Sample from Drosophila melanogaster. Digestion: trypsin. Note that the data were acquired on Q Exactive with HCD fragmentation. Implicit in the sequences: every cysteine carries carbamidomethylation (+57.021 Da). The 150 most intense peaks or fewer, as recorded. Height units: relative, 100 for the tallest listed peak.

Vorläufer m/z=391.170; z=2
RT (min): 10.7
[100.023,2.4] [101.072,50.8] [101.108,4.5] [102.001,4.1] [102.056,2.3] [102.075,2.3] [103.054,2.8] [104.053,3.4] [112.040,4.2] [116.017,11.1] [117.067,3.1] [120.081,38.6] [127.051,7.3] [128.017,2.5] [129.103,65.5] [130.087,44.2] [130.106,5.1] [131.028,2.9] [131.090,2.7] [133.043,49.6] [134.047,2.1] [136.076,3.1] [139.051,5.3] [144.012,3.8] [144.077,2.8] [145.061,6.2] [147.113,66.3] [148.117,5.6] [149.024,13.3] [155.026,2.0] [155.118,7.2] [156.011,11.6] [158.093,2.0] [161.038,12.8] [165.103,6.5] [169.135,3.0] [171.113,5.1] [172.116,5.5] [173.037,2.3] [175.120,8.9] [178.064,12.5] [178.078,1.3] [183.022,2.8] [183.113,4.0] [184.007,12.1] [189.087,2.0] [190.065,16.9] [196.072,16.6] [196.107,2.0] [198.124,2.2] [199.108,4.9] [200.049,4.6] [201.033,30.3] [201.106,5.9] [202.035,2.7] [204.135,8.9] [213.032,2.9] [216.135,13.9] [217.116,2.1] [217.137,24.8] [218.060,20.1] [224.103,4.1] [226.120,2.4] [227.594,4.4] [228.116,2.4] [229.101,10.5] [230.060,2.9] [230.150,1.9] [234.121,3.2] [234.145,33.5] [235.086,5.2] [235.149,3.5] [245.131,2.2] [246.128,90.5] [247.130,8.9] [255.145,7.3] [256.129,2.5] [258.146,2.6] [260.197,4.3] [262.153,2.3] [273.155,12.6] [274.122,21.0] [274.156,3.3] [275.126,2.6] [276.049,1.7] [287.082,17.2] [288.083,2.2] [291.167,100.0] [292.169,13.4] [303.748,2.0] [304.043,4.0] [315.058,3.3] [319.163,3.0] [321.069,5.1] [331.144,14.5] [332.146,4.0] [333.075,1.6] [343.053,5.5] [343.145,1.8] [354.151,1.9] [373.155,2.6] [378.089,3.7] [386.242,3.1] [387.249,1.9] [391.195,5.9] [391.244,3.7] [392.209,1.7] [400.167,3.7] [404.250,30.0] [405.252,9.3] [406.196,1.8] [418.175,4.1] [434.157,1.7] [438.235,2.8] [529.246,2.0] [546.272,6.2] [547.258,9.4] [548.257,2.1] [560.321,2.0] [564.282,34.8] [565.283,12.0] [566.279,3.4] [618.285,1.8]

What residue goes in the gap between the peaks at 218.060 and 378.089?
For a gap of 160.029, the match is cysteine (C) with carbamidomethylation, with residue mass 160.031.

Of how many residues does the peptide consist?
7 residues in total.

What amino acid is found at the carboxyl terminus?
Lysine, i.e. K.

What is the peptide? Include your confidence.
GCCIGSK
Chance of being right: 98%

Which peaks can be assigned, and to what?
101.108 = immonium K, 129.103 = y1-H2O, 130.087 = y1-NH3, 130.106 = y1-H2O isotope, 131.090 = y1-NH3 isotope, 133.043 = immonium C(cam), 134.047 = immonium C(cam) isotope, 147.113 = y1, 148.117 = y1 isotope, 190.065 = a2, 200.049 = b2-H2O, 216.135 = y2-H2O, 217.116 = y2-NH3, 218.060 = b2, 234.145 = y2, 235.149 = y2 isotope, 258.146 = IGS internal, 273.155 = y3-H2O, 274.156 = y3-H2O isotope, 291.167 = y3, 292.169 = y3 isotope, 331.144 = CIG internal, 332.146 = CIG internal isotope, 354.151 = y6-NH3^2+, 378.089 = b3, 386.242 = y4-H2O, 404.250 = y4, 405.252 = y4 isotope, 418.175 = CIGS internal, 546.272 = y5-H2O, 547.258 = y5-NH3, 548.257 = y5-NH3 isotope, 564.282 = y5, 565.283 = y5 isotope

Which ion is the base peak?
You are looking at y3 at m/z 291.167, which corresponds to the last 3 residues (GSK), charge 1+.